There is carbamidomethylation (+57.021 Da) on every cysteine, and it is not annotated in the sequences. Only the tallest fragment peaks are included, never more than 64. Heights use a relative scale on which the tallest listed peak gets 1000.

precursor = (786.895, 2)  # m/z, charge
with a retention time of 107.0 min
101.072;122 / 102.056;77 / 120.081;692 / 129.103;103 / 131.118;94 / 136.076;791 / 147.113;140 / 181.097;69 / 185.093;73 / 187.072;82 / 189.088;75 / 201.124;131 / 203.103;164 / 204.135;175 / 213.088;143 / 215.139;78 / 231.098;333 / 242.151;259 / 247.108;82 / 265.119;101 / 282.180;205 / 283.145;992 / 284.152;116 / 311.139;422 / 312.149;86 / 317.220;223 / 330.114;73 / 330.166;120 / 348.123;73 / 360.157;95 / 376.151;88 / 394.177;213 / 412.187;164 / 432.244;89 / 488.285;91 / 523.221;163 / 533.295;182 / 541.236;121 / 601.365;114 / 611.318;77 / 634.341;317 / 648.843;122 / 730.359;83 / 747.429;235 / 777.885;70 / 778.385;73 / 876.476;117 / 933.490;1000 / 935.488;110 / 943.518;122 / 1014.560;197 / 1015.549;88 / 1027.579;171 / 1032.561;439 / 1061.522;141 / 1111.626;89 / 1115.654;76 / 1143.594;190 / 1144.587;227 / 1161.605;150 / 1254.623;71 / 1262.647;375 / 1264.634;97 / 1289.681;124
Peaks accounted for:
m/z 147.113: y1 +K
m/z 204.135: y2 +G
m/z 317.220: y3 +L
m/z 432.244: y4 +D
m/z 533.295: y5 +T
m/z 634.341: y6 +T
m/z 747.429: y7 +I
m/z 876.476: y8 +E
m/z 933.490: y9 +G
m/z 1032.561: y10 +V
m/z 1161.605: y11 +E
m/z 1262.647: y12 +T
m/z 311.139: b2 +FY
m/z 412.187: b3 +T
m/z 541.236: b4 +E
m/z 129.103: y1-H2O
m/z 1014.560: y10-H2O
m/z 1015.549: y10-NH3
m/z 1143.594: y11-H2O
m/z 1144.587: y11-NH3
m/z 394.177: b3-H2O
m/z 523.221: b4-H2O
m/z 283.145: a2
m/z 777.885: p-H2O 2+
m/z 778.385: p-NH3 2+
m/z 185.093: int. TT-H2O
m/z 187.072: int. GE
m/z 203.103: int. TT
m/z 213.088: int. TE-H2O
m/z 215.139: int. IT
m/z 231.098: int. TE
m/z 247.108: int. YT-H2O
m/z 265.119: int. YT
m/z 330.166: int. TEV
m/z 102.056: E immonium
m/z 120.081: F immonium
m/z 136.076: Y immonium
Likeliest peptide: FYTEVGEITTDLGK (confident, 99%)
Modified residues: none
Calculated monoisotopic mass: 1571.7719 Da
Cleavages seen: 12 of 13
Measured neutral mass: 1571.775 Da

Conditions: Sample: Homo sapiens. Conditions of this sample: material: cultured cells; method: SILAC triplex (light, medium, heavy), Q Exactive HCD DDA; mixed cell types: embryonic stem cells, embryonic stem cell-derived MSC, bone marrow-derived MSC; extract: chromatin-bound protein fraction; fraction: 1. Fragmentation was done with HCD.